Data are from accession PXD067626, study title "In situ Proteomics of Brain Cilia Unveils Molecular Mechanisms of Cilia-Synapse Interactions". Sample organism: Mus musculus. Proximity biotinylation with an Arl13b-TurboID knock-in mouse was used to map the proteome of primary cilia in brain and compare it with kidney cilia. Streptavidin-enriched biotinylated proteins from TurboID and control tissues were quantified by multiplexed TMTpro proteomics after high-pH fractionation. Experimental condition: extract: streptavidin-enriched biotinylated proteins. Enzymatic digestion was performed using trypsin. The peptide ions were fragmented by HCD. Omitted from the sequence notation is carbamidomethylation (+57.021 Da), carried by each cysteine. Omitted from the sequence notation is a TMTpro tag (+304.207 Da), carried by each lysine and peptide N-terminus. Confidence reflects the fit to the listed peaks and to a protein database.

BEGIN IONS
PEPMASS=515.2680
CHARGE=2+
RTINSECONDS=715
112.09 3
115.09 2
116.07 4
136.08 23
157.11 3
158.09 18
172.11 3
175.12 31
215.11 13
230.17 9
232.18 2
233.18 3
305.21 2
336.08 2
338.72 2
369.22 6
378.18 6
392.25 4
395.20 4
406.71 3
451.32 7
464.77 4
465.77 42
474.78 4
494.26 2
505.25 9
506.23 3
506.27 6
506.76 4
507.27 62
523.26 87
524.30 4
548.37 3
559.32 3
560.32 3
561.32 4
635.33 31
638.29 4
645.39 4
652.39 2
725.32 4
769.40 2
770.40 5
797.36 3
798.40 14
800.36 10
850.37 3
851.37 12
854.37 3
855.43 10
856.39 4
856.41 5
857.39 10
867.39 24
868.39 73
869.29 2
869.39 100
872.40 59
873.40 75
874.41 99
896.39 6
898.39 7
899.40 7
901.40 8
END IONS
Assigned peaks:
m/z 112.09: imm R-NH3
m/z 157.11: y1-H2O
m/z 158.09: y1-NH3
m/z 175.12: y1
m/z 215.11: y2-NH3
m/z 305.21: intact tag
m/z 392.25: b1
m/z 505.25: y5-H2O
m/z 506.23: y5-NH3
m/z 506.27: prec-H2O^2
m/z 506.76: prec-NH3^2
m/z 507.27: b2
m/z 523.26: y5
m/z 638.29: y6
m/z 770.40: a5
m/z 798.40: b5
Best match: SDGFSGR [0.90]
Mods: only the fixed ones
Formula: C37[13C]7H69N11[15N]2O15
Backbone bonds with an ion: 4 of 6
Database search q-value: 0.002
From protein: Kalirin (Kalrn, A2CG49)
Taxon: Mus musculus
Observed mass: 1028.521 Da
Stretches of unproven order: G3-S5